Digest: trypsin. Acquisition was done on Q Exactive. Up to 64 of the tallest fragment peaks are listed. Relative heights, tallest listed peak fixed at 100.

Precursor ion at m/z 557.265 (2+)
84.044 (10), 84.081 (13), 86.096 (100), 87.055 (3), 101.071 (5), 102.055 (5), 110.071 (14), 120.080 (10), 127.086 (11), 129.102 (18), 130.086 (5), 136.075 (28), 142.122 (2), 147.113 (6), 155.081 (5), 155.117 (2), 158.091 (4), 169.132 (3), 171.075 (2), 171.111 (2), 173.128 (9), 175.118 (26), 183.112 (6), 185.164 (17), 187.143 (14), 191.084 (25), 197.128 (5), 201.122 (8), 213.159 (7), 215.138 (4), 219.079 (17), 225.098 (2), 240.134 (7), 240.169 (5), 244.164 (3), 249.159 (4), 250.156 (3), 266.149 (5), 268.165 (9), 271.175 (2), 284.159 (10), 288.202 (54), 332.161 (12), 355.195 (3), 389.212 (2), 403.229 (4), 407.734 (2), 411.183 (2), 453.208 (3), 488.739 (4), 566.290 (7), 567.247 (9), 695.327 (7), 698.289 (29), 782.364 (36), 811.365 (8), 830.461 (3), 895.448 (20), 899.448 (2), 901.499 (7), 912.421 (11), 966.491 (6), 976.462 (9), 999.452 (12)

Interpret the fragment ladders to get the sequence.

The precursor appears at m/z 557.265 with charge 2+; its neutral mass is 1112.515 Da.

y ions, from the C-terminus, starting at water plus a proton (19.018):
y1 175.118: +156.100 = R
y2 288.202: +113.084 = L/I
y3 403.229: +115.027 = D
y4 566.290: +163.061 = Y
y5 695.327: +129.037 = E
y6 782.364: +87.037 = S
y7 895.448: +113.084 = L/I
y8 966.491: +71.043 = A
Taking the last y ion from MH+ leaves 147.03 = M(+15.99)

The b series is read from the N-terminus and starts from a proton (1.007):
b2 219.079: +218.072 = a gap that may be A + M(+15.99), or M + S (this step gives no order)
b3 332.161: +113.082 = L/I

We match the spectrum to M(ox)ALSEYDIR, calculated mass 1112.517 Da. The steps do not tell L from I, so the letters chosen there are not shown by the ladders.

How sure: almost certain
Labelled peaks:
* 175.12 = y1
* 288.20 = y2
* 403.23 = y3
* 566.29 = y4
* 695.33 = y5
* 782.36 = y6
* 895.45 = y7
* 966.49 = y8
* 219.08 = b2
* 332.16 = b3
* 158.09 = y1-17
* 271.18 = y2-17
* 155.08 = b2-64
* 268.17 = b3-64
* 355.20 = b4-64
* 191.08 = a2
* 173.13 = internal-LS-28
* 183.11 = internal-LS-18
* 201.12 = internal-LS
* 84.04 = imm. E-18
* 86.10 = imm. L/I
* 102.06 = imm. E
* 136.08 = imm. Y